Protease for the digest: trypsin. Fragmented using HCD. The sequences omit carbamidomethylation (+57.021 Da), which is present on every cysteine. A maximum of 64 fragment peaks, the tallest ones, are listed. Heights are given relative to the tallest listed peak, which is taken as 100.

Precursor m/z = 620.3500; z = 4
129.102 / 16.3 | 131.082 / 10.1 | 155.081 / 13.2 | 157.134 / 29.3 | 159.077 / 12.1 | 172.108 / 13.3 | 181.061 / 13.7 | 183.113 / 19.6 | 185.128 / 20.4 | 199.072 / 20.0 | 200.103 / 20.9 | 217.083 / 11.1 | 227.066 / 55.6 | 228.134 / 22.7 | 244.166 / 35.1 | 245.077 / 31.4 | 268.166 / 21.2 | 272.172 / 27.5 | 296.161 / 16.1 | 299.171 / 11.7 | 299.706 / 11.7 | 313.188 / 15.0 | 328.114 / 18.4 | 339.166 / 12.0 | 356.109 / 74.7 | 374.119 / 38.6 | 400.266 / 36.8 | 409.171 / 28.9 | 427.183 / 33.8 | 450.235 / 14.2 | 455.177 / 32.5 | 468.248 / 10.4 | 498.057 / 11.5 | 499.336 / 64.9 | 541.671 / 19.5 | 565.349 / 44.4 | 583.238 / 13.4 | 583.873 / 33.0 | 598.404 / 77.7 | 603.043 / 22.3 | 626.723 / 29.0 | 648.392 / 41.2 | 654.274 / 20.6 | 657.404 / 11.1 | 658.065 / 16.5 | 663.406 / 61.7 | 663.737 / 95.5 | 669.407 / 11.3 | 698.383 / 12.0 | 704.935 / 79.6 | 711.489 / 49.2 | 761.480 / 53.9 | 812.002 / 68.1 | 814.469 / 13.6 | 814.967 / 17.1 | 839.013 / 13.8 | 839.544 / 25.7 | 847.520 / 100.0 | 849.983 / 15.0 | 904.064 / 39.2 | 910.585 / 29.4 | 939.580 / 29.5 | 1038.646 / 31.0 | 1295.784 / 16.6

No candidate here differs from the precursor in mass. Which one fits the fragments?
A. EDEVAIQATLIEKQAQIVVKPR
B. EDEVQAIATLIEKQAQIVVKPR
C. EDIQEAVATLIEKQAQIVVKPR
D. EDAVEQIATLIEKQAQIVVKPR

B; EDEVQAIATLIEKQAQIVVKPR.

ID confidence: probable
Identified fragments:
m/z 157.134: int(AI-CO)
m/z 172.108: int(QA-CO)
m/z 185.128: int(AI)
m/z 200.103: int(QA)
m/z 217.083: a2
m/z 227.066: b2-H2O
m/z 228.134: int(VQ)
m/z 245.077: b2
m/z 272.172: y2
m/z 299.171: int(VQA)
m/z 299.706: y5 2+
m/z 313.188: int(QAI)
m/z 356.109: b3-H2O
m/z 374.119: b3
m/z 400.266: y3
m/z 455.177: b4-H2O
m/z 499.336: y4
m/z 541.671: y14 3+
m/z 565.349: y15 3+
m/z 583.238: b5-H2O
m/z 583.873: y10 2+
m/z 598.404: y5
m/z 603.043: y16 3+
m/z 626.723: y17 3+
m/z 648.392: y11 2+
m/z 654.274: b6-H2O
m/z 669.407: y18 3+
m/z 704.935: y12 2+
m/z 711.489: y6
m/z 761.480: y13 2+
m/z 812.002: y14 2+
m/z 839.013: y15-NH3 2+
m/z 839.544: y7
m/z 847.520: y15 2+
m/z 904.064: y16 2+
m/z 910.585: y8
m/z 939.580: y17 2+
m/z 1038.646: y9
m/z 1295.784: y11